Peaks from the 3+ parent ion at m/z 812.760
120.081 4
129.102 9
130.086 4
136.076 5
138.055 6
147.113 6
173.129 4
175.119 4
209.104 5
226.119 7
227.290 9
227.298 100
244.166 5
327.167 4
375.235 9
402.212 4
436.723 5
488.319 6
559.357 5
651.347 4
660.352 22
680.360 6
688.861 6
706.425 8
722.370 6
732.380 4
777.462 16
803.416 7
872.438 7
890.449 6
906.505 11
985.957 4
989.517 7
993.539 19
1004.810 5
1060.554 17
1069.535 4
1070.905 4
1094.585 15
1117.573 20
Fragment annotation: 175.119: y1; 375.235: y3; 488.319: y4; 559.357: y5; 706.425: y6; 777.462: y7; 906.505: y8; 993.539: y9; 1094.585: y10; 660.352: y12^2; 688.861: y13^2; 209.104: b2; 732.380: b8; 803.416: b9; 402.212: b9^2; 890.449: b10; 989.517: b11; 1060.554: b12; 1117.573: b13; 722.370: b16^2; 651.347: y12-H2O^2; 872.438: b10-H2O; 436.723: b10-H2O^2; 226.119: PQ internal; 327.167: PQT internal; 120.081: imm(F)
First choice: AHLQGPAGASVAGPQTSEAFAITVR
How sure: secure
Modifications: none; Elemental formula: C106H170N32O34; Calculated mass: 2435.2557 Da; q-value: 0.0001; Protein: Chondroitin sulfate proteoglycan 4 (CSPG4, Q6UVK1); Residues: 1802-1826; Observed mass: 2435.258 Da; Residues whose order the peaks leave open: A1-H2, L3-G8, P14-Q15, T23-V24

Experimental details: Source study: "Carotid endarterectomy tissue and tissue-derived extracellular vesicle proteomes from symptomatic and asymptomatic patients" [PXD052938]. The sample is from Homo sapiens. Carotid endarterectomy specimens from symptomatic and asymptomatic patients were dissected into the maximally diseased plaque zone and adjacent marginal zones. Extracellular vesicles were isolated from each region and profiled by label-free proteomics alongside a subset of intact tissues. The aim is to see how the plaque vesicle proteome differs by symptom status and tissue region. The protease here was trypsin. Instrument used: Orbitrap Exploris 480. Fragmentation used: HCD.